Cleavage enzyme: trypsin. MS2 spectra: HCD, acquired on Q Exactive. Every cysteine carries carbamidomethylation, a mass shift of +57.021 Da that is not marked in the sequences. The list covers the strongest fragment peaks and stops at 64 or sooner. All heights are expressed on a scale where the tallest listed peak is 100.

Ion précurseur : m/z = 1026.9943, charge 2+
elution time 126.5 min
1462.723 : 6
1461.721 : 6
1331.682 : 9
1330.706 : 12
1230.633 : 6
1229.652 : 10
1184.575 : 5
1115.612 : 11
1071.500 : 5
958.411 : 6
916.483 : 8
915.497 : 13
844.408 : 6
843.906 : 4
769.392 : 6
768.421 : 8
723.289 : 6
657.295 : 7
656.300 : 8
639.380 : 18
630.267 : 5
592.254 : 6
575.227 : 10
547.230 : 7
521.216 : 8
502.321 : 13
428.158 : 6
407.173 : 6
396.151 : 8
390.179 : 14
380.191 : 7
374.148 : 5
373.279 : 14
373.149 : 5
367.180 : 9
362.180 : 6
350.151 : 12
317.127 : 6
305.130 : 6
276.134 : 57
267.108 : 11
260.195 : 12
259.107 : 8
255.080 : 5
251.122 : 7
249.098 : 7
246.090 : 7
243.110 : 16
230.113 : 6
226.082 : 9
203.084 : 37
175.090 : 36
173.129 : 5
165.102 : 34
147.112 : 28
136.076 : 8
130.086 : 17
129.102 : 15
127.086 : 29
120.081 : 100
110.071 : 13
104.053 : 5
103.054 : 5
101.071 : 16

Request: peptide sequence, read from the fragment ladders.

Converting the precursor at m/z 1026.9943 (2+) to neutral mass gives 2051.974 Da.

y series (read from the C-terminus; start 19.018, water plus a proton):
y1 147.112: +128.094 = K
y2 260.195: +113.083 = L/I
y3 373.279: +113.084 = L/I
y4 502.321: +129.042 = E
y5 639.380: +137.059 = H
y6 768.421: +129.041 = E
y7 915.497: +147.076 = F
y9 1115.612: +200.115 = possibly L/I + S, or T + V (order not shown)
y10 1229.652: +114.040 = N
y11 1330.706: +101.054 = T
Difference between MH+ and the last y ion: 722.28 = a gap (residues unknown)

b ladder from the N-terminus, baseline proton = 1.007:
b2 203.084: +202.077 = possibly A + M, or D + S, or T + T (order not shown)
b3 350.151: +147.067 = F
b5 592.254: +242.103 = possibly N + Q (order not shown)
b6 723.289: +131.035 = M

Result: <gap 202.077>F<gap 242.103>MTN<gap 200.115>FEHELLK, incomplete where a mass is shown. Read L as L or I.

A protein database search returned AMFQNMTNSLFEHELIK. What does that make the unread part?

202.077: AM, 202.078 by calculation
242.103: QN, 242.102 by calculation
200.115: SL, 200.116 by calculation
The whole peptide comes to 2051.981 Da, against 2051.974 measured.

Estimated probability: 99%
Marked peaks: 147.112 y1; 260.195 y2; 373.279 y3; 502.321 y4; 639.380 y5; 768.421 y6; 915.497 y7; 1115.612 y9; 1229.652 y10; 1330.706 y11; 1461.721 y12; 203.084 b2; 350.151 b3; 592.254 b5; 723.289 b6; 129.102 y1-H2O; 130.086 y1-NH3; 843.906 y14-NH3 2+; 575.227 b5-NH3; 175.090 a2; 243.110 internal-QN; 246.090 internal-NM; 249.098 internal-EH-H2O; 267.108 internal-EH; 276.134 internal-FQ; 362.180 internal-HEL-H2O; 374.148 internal-QNM; 380.191 internal-HEL; 390.179 internal-FQN; 396.151 internal-EHE; 407.173 internal-MFQ; 521.216 internal-MFQN; 101.071 imm. Q; 104.053 imm. M; 110.071 imm. H; 120.081 imm. F; 844.408 y14-NH3 2+ iso1; 1462.723 y12 iso1